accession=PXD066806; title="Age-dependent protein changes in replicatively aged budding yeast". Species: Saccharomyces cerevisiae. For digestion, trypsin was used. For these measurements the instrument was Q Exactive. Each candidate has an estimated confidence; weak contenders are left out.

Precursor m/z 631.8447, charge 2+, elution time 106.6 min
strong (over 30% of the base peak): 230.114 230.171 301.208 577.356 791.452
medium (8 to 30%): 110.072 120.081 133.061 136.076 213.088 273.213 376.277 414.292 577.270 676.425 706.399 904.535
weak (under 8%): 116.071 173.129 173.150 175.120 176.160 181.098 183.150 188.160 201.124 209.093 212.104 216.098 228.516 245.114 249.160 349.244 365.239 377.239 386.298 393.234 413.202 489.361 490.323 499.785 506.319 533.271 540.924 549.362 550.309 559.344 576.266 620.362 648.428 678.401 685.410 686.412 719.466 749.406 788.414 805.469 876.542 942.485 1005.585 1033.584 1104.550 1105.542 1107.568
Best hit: [TMT6plex]-AIYVDLEPN [very strong]
Modified residues: a TMT 6/10/11-plex tag on the N-terminus; Formula: C55[13C]4H92N11[15N]O18; Mass error: -0.7 ppm; Intensity explained: 71%; Bond coverage: 8 of 8; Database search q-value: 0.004; Peptide ends: one end was not made by the enzyme; Order not fixed by the main ion series: none
What each peak is:
- 133.061: y1
- 136.076: immonium Y
- 212.104: y2-18
- 213.088: y2-17
- 230.114: y2
- 230.171: intact tag
- 273.213: a1
- 301.208: b1
- 386.298: a2
- 414.292: b2
- 549.362: a3
- 559.344: b3-18
- 577.356: b3
- 648.428: a4
- 676.425: b4
- 791.452: b5
- 876.542: a6
- 904.535: b6
- 1005.585: a7
- 1033.584: b7